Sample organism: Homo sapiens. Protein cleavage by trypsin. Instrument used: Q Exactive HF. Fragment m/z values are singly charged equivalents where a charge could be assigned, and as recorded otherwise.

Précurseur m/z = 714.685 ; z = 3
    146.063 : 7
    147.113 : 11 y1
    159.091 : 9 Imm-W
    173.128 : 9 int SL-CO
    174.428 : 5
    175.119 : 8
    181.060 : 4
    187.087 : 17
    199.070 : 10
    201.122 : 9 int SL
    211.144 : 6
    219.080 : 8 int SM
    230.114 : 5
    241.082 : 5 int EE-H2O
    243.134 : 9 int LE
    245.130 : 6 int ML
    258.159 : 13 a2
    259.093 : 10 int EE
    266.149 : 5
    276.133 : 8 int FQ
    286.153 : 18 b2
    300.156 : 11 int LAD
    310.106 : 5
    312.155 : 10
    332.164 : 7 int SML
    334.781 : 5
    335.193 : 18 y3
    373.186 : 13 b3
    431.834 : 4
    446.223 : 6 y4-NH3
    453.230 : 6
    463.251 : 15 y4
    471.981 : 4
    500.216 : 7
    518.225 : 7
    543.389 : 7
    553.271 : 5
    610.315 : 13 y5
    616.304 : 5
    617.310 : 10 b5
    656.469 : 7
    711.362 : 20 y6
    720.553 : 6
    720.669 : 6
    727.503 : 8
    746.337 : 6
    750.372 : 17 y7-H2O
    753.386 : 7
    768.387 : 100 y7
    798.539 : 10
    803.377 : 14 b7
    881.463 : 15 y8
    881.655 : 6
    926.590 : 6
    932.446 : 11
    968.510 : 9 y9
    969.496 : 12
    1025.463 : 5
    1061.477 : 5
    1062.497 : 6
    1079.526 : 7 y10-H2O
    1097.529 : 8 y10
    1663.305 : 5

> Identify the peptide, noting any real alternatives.
VWSMLADLEESLGTFQSTK
Match confidence: 99%